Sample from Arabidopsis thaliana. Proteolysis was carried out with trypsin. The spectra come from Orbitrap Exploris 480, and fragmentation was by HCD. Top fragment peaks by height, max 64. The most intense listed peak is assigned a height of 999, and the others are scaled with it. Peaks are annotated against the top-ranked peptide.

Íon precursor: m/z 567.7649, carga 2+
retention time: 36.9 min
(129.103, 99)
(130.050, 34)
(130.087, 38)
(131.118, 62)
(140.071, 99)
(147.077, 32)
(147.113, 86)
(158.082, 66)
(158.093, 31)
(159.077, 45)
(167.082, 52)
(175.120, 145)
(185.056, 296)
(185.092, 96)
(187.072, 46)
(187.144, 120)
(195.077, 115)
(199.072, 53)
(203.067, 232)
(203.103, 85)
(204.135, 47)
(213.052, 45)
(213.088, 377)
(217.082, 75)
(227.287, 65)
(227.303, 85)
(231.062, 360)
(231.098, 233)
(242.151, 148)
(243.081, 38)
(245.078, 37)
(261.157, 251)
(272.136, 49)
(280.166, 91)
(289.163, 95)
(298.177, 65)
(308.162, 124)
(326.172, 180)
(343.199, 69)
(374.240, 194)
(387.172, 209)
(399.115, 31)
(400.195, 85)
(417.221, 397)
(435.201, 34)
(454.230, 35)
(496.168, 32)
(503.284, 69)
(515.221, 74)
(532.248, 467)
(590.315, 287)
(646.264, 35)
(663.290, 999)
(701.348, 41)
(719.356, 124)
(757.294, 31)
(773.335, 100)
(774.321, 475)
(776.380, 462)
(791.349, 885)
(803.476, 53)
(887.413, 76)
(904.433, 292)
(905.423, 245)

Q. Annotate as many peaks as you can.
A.
y1 +R 175.12
y2 +N 289.16
y3 +Q 417.22
y4 +D 532.25
y5 +M 663.29
y6 +Q 791.35
y7 +I 904.43
b2 +ET 231.10
y1-NH3 158.09
y2-NH3 272.14
y3-NH3 400.20
y4-NH3 515.22
y5-NH3 646.26
y6-H2O 773.34
y6-NH3 774.32
y6-H2O(2+) 387.17
y7-NH3 887.41
b2-H2O 213.09
b3-H2O 326.17
b4-H2O 454.23
a2 203.10
internal-IQ 242.15
internal-TIQ 343.20

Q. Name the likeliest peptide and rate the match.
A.
1. ETIQMDQNR (near certain)

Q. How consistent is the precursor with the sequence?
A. With a calculated m/z of 567.7640, the error comes to +1.5 ppm.

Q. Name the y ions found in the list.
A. y1, y2, y3, y4, y5, y6 and y7.